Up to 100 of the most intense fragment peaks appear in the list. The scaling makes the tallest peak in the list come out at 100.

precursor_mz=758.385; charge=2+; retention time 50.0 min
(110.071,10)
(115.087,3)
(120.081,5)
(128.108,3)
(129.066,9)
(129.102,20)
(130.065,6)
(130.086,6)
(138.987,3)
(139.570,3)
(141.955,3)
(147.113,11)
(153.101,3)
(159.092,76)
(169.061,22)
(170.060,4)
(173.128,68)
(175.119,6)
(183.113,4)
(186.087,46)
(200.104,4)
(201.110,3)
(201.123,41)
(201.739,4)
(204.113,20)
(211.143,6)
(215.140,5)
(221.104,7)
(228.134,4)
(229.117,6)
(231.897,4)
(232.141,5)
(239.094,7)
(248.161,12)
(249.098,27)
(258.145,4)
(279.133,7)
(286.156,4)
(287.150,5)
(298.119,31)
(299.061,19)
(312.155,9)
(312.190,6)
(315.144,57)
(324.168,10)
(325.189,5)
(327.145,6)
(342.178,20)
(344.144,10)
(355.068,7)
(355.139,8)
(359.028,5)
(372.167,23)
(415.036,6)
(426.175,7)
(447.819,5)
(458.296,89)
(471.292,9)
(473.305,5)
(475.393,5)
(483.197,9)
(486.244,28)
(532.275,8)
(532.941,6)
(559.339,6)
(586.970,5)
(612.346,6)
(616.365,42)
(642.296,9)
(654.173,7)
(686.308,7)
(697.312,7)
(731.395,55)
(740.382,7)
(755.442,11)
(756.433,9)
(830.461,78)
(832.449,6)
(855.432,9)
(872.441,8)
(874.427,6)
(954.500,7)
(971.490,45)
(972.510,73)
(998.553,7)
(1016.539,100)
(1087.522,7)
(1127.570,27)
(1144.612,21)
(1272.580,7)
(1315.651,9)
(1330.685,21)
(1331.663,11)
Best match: GQWQWVDGTPLTK 99%
Intensity explained: 50% | Protein match: C-type lectin domain family 4 member E (CLEC4E, Q9ULY5) | Position in protein: 148-160 | Species: Homo sapiens | Stretches of unproven order: G1-Q2, P10-L11
Peaks accounted for: 129.102 = y1-H2O; 130.086 = y1-NH3; 147.113 = y1; 159.092 = imm W; 169.061 = b2-NH3; 186.087 = b2; 211.143 = internal PL; 215.140 = internal LT; 248.161 = y2; 286.156 = internal WV; 287.150 = internal QW-CO; 312.190 = internal TPL; 315.144 = internal QW; 355.139 = b3-NH3; 372.167 = b3; 458.296 = y4; 483.197 = b4-NH3; 559.339 = y5; 616.365 = y6; 686.308 = b5; 731.395 = y7; 830.461 = y8; 1016.539 = y9; 1127.570 = y10-NH3; 1330.685 = y11

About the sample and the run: The analysed material came from Homo sapiens. The experiment used HCD for fragmentation.